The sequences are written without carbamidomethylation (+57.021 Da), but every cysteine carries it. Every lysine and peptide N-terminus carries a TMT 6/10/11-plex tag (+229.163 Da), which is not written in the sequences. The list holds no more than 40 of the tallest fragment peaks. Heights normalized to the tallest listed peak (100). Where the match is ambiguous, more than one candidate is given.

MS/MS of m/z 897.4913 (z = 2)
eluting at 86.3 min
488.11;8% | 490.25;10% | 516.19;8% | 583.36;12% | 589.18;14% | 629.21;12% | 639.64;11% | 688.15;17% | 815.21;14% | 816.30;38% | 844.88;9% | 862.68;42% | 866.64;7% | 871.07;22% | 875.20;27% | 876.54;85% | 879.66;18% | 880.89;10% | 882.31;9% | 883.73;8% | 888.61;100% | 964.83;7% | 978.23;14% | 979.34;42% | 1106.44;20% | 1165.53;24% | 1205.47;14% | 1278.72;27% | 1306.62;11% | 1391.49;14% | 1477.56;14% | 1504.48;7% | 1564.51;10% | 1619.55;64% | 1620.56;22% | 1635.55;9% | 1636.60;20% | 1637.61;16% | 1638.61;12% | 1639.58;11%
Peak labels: 516.19 y4, 629.21 y5, 815.21 y6, 978.23 y7, 1106.44 y8, 1205.47 y9, 1306.62 y10, 1477.56 y12, 488.11 b3, 589.18 b4, 688.15 b5, 816.30 b6, 979.34 b7, 1165.53 b8, 1391.49 b10, 1504.48 b11, 1619.55 b12, 888.61 precursor-H2O(2+), 1620.56 b12 M+1
Interpretation: SGNTVQYWLLLDR (confidence 0.99)
PTMs: only the fixed ones; Formula: C79[13C]4H129N20[15N]O23; Monoisotopic mass: 1792.9675 Da; Precursor error: +0.3 ppm; Intensity explained: 54%; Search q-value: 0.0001; Neutral mass: 1792.968 Da; Residues whose order the peaks leave open: G2-N3

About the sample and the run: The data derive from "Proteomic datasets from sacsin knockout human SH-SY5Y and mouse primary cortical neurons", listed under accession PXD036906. The biological material was derived from Mus musculus. Digestion enzyme: trypsin. How were the ions fragmented? By CID. The fragment scans are low resolution (about ±0.5 m/z).